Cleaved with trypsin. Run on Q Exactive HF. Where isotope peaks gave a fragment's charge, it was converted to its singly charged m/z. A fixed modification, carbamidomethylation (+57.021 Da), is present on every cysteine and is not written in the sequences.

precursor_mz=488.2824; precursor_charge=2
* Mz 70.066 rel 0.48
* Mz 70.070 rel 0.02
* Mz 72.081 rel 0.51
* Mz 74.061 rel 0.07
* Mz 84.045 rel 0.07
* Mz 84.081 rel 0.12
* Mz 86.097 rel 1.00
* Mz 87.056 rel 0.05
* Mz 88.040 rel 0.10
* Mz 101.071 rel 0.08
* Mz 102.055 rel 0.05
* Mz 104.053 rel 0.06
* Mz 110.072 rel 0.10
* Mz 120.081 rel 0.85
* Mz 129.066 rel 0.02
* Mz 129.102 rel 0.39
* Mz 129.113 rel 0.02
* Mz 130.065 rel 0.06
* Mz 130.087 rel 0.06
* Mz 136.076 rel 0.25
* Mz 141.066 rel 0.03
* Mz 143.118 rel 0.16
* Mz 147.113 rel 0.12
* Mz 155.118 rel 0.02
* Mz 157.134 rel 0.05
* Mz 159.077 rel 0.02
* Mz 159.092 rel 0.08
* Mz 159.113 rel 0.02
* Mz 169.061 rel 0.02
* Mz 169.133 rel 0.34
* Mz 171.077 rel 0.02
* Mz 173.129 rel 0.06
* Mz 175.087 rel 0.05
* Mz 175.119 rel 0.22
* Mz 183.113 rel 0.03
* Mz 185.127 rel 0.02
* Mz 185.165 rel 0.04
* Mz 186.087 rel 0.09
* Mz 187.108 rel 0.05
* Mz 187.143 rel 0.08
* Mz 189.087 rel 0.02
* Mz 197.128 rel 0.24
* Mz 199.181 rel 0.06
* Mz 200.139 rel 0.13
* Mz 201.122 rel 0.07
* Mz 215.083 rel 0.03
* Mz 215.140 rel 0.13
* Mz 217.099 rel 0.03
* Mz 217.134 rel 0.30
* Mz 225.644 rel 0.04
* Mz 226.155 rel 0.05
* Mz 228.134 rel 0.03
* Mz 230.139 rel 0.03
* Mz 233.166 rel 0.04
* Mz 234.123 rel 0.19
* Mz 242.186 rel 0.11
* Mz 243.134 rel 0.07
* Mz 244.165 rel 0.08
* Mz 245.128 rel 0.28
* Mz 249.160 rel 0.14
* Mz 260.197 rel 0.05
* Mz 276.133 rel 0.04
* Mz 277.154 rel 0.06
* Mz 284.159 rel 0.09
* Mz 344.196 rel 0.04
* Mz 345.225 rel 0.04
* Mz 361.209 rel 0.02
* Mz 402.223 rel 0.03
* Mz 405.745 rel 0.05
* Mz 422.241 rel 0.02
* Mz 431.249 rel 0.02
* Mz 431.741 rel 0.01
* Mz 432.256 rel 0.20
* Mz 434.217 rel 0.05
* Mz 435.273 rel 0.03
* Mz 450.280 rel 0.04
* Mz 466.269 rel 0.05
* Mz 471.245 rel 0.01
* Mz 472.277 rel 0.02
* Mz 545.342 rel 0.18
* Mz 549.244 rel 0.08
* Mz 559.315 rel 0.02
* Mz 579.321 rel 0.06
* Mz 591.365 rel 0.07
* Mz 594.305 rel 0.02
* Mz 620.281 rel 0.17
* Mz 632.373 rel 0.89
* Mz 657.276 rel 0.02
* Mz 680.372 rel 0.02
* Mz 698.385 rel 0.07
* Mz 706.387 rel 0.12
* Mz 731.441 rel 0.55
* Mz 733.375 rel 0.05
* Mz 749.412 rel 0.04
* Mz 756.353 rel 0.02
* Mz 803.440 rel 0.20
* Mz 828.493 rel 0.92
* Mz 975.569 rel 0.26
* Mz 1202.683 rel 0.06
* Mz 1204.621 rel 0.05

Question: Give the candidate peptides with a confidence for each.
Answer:
  FPVSLSGIR (very strong, 99%)

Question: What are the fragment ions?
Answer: y1 +R at 175.119; y3 +GI at 345.225; y4 +S at 432.256; y5 +L at 545.342; y6 +S at 632.373; y7 +V at 731.441; y8 +P at 828.493; b2 +FP at 245.128; b3 +V at 344.196; y8-H2O^2 at 405.745; a2 at 217.134; precursor at 975.569; internal VS-CO at 159.113; internal PV-CO at 169.133; internal SL-CO at 173.129; internal SL-H2O at 183.113; internal VS at 187.108; internal PV at 197.128; internal SL at 201.122; internal PVS at 284.159; immonium P at 70.066; immonium V at 72.081; immonium L/I at 86.097; immonium F at 120.081; immonium R at 129.113